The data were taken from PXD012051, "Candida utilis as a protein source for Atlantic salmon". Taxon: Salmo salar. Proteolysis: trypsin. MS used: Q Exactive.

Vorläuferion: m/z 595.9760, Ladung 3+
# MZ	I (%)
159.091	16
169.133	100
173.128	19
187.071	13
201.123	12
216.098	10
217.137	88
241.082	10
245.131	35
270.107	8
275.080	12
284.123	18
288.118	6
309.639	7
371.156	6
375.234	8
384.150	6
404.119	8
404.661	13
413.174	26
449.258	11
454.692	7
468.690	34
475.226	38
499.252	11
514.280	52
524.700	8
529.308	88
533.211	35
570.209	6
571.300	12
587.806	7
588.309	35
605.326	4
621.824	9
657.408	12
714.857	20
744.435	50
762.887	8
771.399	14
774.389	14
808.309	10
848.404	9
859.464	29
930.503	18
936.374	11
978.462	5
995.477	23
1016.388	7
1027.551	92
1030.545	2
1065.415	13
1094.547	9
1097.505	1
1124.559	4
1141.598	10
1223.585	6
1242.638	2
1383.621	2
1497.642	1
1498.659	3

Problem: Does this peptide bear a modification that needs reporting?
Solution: Negative.

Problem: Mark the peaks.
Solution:
SI-CO internal 173.128
GE internal 187.071
SI internal 201.123
TN internal 216.098
a2 217.137
b2 245.131
GET-H2O internal 270.107
PAD internal 284.123
GET internal 288.118
PADS internal 371.156
y3 375.234
PADSK internal 499.252
y10^2 514.280
y5 529.308
y11^2 571.300
y12^2 621.824
y6 657.408
y14^2 714.857
y7 744.435
y15-NH3^2 762.887
y15^2 771.399
y8 859.464
y9 930.503
y10 1027.551
y11-NH3 1124.559
y11 1141.598
y12 1242.638

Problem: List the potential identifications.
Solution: LMLGETNPADSKPGSIR
Est. probability: 99%
Other contenders: none